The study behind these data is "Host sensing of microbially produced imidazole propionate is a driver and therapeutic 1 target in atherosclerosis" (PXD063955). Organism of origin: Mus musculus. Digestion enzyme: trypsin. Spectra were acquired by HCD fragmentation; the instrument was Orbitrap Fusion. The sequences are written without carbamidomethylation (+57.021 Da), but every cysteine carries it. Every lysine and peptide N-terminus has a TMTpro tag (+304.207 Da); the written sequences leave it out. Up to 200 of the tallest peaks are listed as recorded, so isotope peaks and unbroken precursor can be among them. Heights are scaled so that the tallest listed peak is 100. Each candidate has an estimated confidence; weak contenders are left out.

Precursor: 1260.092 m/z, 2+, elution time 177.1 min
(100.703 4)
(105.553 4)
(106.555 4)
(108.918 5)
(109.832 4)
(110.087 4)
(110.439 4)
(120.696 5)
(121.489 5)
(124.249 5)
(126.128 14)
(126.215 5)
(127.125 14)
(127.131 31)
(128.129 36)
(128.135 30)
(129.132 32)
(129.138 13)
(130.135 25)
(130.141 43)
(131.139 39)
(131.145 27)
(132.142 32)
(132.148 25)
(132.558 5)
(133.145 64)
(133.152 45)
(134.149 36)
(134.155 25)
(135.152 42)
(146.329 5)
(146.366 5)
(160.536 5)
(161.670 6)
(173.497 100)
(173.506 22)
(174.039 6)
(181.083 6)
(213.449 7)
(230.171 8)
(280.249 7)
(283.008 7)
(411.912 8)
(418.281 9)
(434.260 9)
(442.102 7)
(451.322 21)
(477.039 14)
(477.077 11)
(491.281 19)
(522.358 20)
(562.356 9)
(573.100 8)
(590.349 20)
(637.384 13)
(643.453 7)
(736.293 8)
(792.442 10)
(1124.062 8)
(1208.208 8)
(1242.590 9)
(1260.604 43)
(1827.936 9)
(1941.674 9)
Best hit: EGVTTYFSGDCTMEDAK (confidence 90%)
Modified residues: only the fixed ones | Formula: C95[13C]14H169N21[15N]4O38S2 | Monoisotopic mass: 2518.1853 Da | Share of listed intensity explained: 64% | Bond coverage: 7 of 16 | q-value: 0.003 | Order not shown by the fragments: Y6-E14
Peak assignments: y1 451.322 | y2 522.358 | y3 637.384 | b1 434.260 | b2 491.281 | b3 590.349 | b5 792.442 | a3 562.356 | reporter ion 126.128 | reporter ion 127.125 | reporter ion 127.131 | reporter ion 128.129 | reporter ion 128.135 | reporter ion 129.132 | reporter ion 129.138 | reporter ion 130.135 | reporter ion 130.141 | reporter ion 131.139 | reporter ion 131.145 | reporter ion 132.142 | reporter ion 132.148 | reporter ion 133.145 | reporter ion 133.152 | reporter ion 134.149 | reporter ion 134.155 | reporter ion 135.152